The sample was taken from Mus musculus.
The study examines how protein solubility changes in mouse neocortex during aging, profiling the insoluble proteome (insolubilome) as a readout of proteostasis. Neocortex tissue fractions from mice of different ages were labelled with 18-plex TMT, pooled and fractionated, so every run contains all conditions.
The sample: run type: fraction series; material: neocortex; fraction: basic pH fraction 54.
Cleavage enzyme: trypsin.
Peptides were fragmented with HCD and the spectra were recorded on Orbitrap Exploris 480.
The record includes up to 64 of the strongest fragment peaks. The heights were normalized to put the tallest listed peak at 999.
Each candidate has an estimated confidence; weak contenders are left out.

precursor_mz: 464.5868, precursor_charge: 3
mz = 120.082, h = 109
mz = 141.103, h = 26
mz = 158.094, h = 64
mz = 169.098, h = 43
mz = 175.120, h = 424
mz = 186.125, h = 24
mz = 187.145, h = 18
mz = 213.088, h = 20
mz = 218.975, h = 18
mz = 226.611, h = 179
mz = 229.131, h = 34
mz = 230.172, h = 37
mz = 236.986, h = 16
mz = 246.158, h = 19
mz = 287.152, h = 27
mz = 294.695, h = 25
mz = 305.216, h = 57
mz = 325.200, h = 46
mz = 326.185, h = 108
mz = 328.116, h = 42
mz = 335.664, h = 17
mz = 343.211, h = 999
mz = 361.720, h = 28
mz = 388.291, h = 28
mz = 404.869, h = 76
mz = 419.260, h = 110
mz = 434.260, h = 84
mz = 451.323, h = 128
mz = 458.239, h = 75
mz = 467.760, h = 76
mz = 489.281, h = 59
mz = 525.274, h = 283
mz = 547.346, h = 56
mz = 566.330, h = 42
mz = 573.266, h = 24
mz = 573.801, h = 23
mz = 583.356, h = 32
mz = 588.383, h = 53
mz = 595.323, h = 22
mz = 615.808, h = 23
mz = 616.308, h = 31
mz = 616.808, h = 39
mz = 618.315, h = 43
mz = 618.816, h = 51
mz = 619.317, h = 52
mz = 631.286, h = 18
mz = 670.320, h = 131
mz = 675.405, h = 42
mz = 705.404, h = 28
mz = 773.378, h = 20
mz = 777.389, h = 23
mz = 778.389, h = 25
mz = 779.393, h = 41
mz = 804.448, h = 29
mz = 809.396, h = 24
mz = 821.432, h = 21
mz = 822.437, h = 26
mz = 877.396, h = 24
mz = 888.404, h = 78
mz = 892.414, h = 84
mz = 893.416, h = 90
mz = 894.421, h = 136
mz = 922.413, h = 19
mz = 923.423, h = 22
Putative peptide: (+304.21)-NFRPDDPAR - 0.99
Modifications: a TMTpro tag on the N-terminus
Elemental formula: C54[13C]7H95N17[15N]2O18
Mass error: +7.7 ppm
Protein: Dynamin-1 (Dnm1, P39053)
Residues: 316-324
Measured neutral mass: 1390.739 Da
Order not fixed by the main ion series: none
Assignments:
* 343.211 = y3
* 175.120 = y1
* 525.274 = b6++
* 670.320 = y6
* 419.260 = b1
* 120.082 = imm. F
* 326.185 = y3-NH3
* 467.760 = b5++
* 458.239 = y4
* 158.094 = y1-NH3
* 305.216 = intact tag
* 325.200 = y3-H2O
* 169.098 = internal PA
* 328.116 = internal PDD
* 566.330 = b2
* 229.131 = y2-NH3
* 705.404 = b3-NH3
* 361.720 = b3++
* 141.103 = internal PA-CO
* 573.266 = y5
* 809.396 = y7-NH3
* 573.801 = b7++
* 213.088 = internal PD
* 246.158 = y2
* 335.664 = y6++